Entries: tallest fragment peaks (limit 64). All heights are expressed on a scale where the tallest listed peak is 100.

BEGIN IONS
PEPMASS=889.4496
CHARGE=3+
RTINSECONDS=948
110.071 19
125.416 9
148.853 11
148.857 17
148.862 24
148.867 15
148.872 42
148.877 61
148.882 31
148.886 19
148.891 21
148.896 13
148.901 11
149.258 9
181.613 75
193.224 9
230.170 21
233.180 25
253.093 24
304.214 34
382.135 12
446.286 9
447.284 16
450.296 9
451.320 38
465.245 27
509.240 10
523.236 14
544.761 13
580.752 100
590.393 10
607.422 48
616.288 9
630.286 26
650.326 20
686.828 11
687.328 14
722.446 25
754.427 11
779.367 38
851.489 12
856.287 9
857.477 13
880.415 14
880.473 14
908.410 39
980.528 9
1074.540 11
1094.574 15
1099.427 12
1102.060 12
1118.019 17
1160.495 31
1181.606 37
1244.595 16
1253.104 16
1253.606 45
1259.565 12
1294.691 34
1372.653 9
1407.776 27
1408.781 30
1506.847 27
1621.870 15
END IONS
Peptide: (tmtpro)-C(cam)GQEEHDVLLSNEEDRK(tmtpro)
Confidence: 99%
Molecular formula: C98[13C]14H182N28[15N]4O40S; Calculated monoisotopic mass: 2665.3263 Da; Share of listed intensity explained: 54%; Taxon: Homo sapiens; Order not shown by the fragments: G2-Q3
Matched peaks: 110.071 imm. H, 253.093 internal HD, 304.214 y2++, 382.135 internal EHD, 451.320 y1, 465.245 b1, 523.236 b6++, 580.752 b7++, 590.393 y2-NH3, 607.422 y2, 630.286 b8++, 650.326 b3, 686.828 b9++, 687.328 b9++ iso1, 722.446 y3, 779.367 b4, 851.489 y4, 880.415 a5, 908.410 b5, 980.528 y5, 1094.574 y6, 1160.495 b7, 1181.606 y7, 1259.565 b8, 1294.691 y8, 1372.653 b9, 1407.776 y9, 1408.781 y9 iso1, 1506.847 y10, 1621.870 y11

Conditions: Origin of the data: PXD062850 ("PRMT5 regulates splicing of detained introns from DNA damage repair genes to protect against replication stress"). The sample comes from Homo sapiens. Recorded for this sample: material: Merkel cell carcinoma cells. Proteins were proteolysed with trypsin. Instrument used: Orbitrap Eclipse. Fragmentation used: HCD.